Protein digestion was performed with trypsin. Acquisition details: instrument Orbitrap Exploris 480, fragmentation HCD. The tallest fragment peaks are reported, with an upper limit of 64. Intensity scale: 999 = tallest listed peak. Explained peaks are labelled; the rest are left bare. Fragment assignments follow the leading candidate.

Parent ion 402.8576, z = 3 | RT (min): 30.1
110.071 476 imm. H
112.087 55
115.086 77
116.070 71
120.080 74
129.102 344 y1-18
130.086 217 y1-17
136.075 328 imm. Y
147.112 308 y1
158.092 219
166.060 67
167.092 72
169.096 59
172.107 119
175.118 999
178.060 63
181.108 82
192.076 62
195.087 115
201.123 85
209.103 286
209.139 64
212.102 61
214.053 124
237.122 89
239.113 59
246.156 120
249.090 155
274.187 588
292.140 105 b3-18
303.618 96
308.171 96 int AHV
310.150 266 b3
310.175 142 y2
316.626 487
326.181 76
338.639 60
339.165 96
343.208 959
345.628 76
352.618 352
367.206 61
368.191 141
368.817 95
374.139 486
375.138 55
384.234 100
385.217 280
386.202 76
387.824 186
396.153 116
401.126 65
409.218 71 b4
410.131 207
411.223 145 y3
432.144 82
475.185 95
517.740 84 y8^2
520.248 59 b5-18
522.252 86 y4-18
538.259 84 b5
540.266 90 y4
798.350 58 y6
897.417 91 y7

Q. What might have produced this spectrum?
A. TAHVEEETYK
How sure: very high
Alternatives: none found

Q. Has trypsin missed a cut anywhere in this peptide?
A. Zero missed sites.